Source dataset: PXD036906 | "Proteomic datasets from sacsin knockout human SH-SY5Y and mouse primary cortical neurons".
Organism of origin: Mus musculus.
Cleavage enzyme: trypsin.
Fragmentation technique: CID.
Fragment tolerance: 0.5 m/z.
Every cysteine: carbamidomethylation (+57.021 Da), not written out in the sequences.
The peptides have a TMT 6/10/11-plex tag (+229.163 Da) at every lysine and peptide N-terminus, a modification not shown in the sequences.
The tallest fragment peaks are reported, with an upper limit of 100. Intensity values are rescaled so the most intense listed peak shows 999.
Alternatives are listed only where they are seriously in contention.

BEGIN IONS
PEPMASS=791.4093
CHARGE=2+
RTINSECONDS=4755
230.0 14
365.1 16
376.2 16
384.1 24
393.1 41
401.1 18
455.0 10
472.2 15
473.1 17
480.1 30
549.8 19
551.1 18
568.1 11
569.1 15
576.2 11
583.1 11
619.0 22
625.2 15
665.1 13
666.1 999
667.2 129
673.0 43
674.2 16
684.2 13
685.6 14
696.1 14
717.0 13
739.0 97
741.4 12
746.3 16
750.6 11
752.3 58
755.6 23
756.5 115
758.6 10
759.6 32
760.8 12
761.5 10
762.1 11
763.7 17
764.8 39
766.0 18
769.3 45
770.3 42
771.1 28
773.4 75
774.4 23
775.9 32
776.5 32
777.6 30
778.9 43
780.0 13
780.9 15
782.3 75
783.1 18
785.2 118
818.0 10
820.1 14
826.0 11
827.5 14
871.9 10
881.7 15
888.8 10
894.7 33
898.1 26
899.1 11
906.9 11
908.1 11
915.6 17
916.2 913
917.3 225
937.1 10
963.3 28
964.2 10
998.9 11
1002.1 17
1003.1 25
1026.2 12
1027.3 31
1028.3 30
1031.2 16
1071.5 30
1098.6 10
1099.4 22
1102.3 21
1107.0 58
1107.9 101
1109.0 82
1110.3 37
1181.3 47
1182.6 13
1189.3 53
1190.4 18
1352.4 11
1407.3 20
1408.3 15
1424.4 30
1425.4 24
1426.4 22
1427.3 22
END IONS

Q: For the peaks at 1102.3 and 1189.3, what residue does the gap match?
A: A residue mass of 87.0, that of serine (S), matches the observed gap of 87.0.

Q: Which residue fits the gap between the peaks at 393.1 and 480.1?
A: For a gap of 87.0, the match is serine (S), with residue mass 87.0.

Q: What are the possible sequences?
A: YSADPTVFAPER (0.99)

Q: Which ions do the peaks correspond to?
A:
384.1 → y3-NH3
393.1 → b1
480.1 → b2
619.0 → y5
666.1 → b4
667.2 → b4 13C
782.3 → precursor-H2O²⁺
916.2 → y8
917.3 → y8 13C
963.3 → b7
964.2 → b7 13C
1102.3 → y10
1110.3 → b8
1181.3 → b9
1189.3 → y11
1190.4 → y11 13C

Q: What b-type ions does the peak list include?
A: b1, b2, b4, b7, b8 and b9.

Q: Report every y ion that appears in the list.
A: y5, y8, y10 and y11.